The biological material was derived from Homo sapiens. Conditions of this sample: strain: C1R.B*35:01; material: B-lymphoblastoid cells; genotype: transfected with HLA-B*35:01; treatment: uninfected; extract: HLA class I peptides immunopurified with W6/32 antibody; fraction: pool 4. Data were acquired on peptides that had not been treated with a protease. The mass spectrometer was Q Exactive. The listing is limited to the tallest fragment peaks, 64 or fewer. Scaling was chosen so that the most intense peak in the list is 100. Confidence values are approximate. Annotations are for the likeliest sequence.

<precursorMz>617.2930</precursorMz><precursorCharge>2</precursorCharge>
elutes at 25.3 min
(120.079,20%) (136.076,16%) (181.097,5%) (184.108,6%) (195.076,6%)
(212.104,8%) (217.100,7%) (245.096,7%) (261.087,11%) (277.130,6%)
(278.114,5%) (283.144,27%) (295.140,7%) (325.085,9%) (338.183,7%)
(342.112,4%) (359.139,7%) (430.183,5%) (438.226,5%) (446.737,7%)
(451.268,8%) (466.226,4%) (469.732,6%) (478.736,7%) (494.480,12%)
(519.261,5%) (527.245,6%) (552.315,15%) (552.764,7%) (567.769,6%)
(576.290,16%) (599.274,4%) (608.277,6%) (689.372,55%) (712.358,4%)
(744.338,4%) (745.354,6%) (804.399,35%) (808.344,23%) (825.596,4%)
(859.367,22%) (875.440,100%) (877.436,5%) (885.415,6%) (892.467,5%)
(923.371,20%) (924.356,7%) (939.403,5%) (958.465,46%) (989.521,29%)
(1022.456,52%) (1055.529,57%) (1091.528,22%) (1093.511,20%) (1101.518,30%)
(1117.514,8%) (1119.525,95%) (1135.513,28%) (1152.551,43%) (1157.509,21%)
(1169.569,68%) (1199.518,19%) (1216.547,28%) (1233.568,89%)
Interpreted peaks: 338.183 y2 | 451.268 y3 | 552.315 y4 | 689.372 y5 | 804.399 y6 | 875.440 y7 | 438.226 y7^2+ | 1119.525 y9 | 212.104 b2 | 359.139 b3 | 1055.529 y9-CH4SO | 1101.518 y9-H2O | 195.076 b2-NH3 | 295.140 b3-CH4SO | 342.112 b3-NH3 | 184.108 a2 | 608.277 precursor-H2O^2+ | 1233.568 precursor | 136.076 immonium Y
First choice: NPM(ox)ADHTLRY, 0.99
Mods: oxidation on M3
Formula: C52H80N16O17S
Theoretical neutral mass: 1232.5608 Da
Error: +8.6 ppm
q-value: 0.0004
Protein match: tRNA (guanine-N(7)-)-methyltransferase (METTL1, Q9UBP6)
Precursor neutral mass: 1232.571 Da
Stretches of unproven order: R9-Y10